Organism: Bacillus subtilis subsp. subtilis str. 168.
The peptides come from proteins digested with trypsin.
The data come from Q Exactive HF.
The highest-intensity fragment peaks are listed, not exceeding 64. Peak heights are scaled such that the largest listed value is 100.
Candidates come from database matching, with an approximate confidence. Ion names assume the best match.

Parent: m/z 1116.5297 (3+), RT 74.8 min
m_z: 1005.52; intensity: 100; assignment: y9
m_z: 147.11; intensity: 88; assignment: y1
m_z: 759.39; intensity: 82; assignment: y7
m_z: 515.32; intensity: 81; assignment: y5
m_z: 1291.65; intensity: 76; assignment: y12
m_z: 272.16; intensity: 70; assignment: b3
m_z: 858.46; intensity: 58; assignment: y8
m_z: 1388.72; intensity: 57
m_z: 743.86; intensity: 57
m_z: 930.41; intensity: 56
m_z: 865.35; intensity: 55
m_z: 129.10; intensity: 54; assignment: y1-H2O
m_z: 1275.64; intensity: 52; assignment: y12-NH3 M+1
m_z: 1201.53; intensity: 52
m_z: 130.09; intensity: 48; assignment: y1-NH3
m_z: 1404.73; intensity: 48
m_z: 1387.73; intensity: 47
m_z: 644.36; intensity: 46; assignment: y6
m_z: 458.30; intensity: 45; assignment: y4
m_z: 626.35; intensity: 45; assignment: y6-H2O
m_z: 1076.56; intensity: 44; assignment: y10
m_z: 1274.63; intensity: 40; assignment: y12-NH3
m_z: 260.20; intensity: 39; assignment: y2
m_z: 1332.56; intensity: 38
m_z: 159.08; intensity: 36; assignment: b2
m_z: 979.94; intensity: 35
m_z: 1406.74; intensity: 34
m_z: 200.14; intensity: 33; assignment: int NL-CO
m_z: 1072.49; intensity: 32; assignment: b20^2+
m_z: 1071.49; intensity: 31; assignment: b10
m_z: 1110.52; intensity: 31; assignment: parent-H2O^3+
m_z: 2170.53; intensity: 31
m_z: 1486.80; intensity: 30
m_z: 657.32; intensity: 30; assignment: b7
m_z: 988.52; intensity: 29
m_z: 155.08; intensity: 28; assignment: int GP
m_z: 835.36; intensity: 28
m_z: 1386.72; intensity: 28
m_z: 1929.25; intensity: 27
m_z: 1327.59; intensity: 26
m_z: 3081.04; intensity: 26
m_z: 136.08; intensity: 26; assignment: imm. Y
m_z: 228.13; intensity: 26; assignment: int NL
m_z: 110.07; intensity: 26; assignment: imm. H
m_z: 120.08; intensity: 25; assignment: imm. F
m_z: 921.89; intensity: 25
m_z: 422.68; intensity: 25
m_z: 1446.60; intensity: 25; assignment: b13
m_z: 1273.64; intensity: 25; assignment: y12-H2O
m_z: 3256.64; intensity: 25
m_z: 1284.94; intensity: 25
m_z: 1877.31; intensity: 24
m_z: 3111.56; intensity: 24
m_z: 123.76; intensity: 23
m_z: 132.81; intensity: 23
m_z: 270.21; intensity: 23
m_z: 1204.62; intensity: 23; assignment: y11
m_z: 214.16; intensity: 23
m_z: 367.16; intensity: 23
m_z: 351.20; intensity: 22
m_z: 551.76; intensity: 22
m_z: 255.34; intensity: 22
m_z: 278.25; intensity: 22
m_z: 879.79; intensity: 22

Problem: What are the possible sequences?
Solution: SAIANAEHNYEMDANNLVVSQAFVDEGPTLK
How sure: 99%
Runners-up: -

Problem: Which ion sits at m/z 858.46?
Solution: At m/z 858.46 the ion is y8, which denotes the last 8 residues (VDEGPTLK), charge 1+.